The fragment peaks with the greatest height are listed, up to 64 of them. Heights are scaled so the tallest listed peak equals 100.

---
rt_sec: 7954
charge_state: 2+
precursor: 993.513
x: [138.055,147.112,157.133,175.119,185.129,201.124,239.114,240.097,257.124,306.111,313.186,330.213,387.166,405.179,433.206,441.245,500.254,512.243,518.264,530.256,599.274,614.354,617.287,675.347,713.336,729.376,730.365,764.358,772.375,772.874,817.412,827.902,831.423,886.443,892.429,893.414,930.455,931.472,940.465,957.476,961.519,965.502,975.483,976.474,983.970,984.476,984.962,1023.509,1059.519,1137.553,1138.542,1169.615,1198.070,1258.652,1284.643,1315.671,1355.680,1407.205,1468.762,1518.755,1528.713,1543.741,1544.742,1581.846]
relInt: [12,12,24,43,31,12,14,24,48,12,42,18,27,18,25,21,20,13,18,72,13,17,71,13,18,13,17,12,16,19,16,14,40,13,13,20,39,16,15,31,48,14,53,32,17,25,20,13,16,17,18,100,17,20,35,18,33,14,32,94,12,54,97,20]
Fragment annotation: y1 +K at 147.112, y10 at 1169.615, y11 +D at 1284.643, y12 +A at 1355.680, y13 +L at 1468.762, y14 +I at 1581.846, b3 +AM(+15.99)S at 306.111, b4 +V at 405.179, b5 +I at 518.264, b8 +LAD at 817.412, b4-H2O at 387.166, b5-H2O at 500.254, parent-CH4SO^2 at 961.519
Candidate peptides:
1) AM(+15.99)SVILADPETLDRPVDK - 99%
Mods: oxidation on M2
Chemical formula: C85H144N22O30S
Theoretical neutral mass: 1985.0139 Da
Share of listed intensity explained: 22%
Residues whose order the peaks leave open: A1-S3, P9-D17

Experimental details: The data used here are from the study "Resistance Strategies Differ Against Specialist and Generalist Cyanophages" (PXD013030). Sample conditions: organism: Synechococcus; treatment: cyanophage infection. The digest was prepared with trypsin. The mass spectrometer used was Q Exactive, with HCD as the fragmentation method.